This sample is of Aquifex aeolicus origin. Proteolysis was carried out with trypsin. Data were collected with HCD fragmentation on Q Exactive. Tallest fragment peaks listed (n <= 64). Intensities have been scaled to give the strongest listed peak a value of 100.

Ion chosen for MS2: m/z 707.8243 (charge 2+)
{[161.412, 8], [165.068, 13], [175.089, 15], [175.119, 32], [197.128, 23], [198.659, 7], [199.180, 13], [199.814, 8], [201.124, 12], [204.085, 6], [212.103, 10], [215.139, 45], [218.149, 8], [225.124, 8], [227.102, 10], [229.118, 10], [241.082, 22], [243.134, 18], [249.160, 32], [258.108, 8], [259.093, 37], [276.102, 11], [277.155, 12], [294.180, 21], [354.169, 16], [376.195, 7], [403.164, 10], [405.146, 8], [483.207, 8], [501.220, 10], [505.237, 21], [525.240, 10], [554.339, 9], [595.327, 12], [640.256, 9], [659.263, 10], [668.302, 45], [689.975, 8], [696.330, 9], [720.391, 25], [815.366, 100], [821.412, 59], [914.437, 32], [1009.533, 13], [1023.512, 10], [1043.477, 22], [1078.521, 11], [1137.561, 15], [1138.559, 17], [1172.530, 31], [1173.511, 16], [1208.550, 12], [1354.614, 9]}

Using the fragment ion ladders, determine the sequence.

The precursor is at m/z 707.8243, its charge is 2+, and its neutral mass is 1413.634 Da.

Beginning at water plus a proton (19.018), read the y ions from the C-terminus:
y1 175.119: +156.101 = R
y3 376.195: +201.076 = tentatively N + S, order unknown
y4 505.237: +129.042 = E
y5 668.302: +163.065 = Y
y6 815.366: +147.064 = F
y7 914.437: +99.071 = V
y8 1043.477: +129.040 = E
y9 1172.530: +129.053 = E
Final y -> MH+: 242.11 = tentatively E + L/I, or N + Q, order unknown

b series, read from the N-terminus, starting from a proton (1.007):
b2 243.134: +242.127 = tentatively E + L/I, or K + N, order unknown
b4 501.220: +258.086 = possibly E + E

These singly charged ions give only part of the sequence: [gap 242.127]EEVFYE[gap 201.076]R.

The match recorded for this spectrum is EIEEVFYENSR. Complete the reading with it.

242.127 Da is EI, whose residues add up to 242.127.
201.076 Da is NS, whose residues add up to 201.075.
Peptide mass: 1413.641 Da (calculated).

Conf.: 90%
Peak labels: 175.12: y(1) +R, 376.20: y(3) +NS, 505.24: y(4) +E, 668.30: y(5) +Y, 815.37: y(6) +F, 914.44: y(7) +V, 1043.48: y(8) +E, 1172.53: y(9) +E, 243.13: b(2) +EI, 501.22: b(4) +EE, 225.12: b(2)-H2O, 354.17: b(3)-H2O, 483.21: b(4)-H2O, 215.14: a(2), 201.12: int. EV-CO, 229.12: int. EV, 241.08: int. EE-H2O, 259.09: int. EE